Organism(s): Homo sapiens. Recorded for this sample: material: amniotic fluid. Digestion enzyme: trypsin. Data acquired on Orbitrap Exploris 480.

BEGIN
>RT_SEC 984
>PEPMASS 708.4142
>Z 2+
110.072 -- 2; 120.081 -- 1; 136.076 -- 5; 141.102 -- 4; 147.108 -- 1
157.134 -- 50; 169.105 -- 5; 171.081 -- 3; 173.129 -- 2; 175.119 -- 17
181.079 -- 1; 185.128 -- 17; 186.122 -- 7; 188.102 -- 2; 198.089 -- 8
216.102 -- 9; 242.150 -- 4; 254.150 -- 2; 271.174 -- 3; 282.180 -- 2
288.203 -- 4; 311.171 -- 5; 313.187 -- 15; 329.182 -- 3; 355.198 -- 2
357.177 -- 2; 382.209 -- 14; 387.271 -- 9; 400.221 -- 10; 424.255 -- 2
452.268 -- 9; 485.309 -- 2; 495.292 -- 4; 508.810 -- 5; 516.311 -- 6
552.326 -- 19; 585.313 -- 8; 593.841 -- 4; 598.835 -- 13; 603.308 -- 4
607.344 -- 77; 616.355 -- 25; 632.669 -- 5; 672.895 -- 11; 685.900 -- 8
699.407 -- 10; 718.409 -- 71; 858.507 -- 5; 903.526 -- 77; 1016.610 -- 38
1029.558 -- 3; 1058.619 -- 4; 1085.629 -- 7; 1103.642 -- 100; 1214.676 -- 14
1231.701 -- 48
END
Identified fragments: 175.12 is y1, 288.20 is y2, 387.27 is y3, 516.31 is y4, 718.41 is y6, 903.53 is y7, 452.27 is y7++, 1016.61 is y8, 508.81 is y8++, 1103.64 is y9, 552.33 is y9++, 1231.70 is y10, 616.36 is y10++, 672.90 is y11++, 185.13 is b2, 313.19 is b3, 400.22 is b4, 1029.56 is b9, 271.17 is y2-NH3, 1085.63 is y9-H2O, 1214.68 is y10-NH3, 607.34 is y10-H2O++, 382.21 is b4-H2O, 495.29 is b5-H2O, 157.13 is a2, 699.41 is precursor-H2O++, 242.15 is int IQ, 311.17 is int IQS-H2O, 329.18 is int IQS
Sequence: AIQSLK[+57.0215]TTEVLR - high, 90%
PTMs: carbamidomethylation on K6
Elemental formula: C61H110N18O20
Calculated mass: 1414.8144 Da
Precursor mass error: -0.4 ppm
Share of listed intensity explained: 85%
Bonds covered: 10 of 11
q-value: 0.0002
From protein: Apolipoprotein B-100 (APOB, P04114)
Position in protein: 4286-4297
Species: Homo sapiens
Precursor neutral mass: 1414.814 Da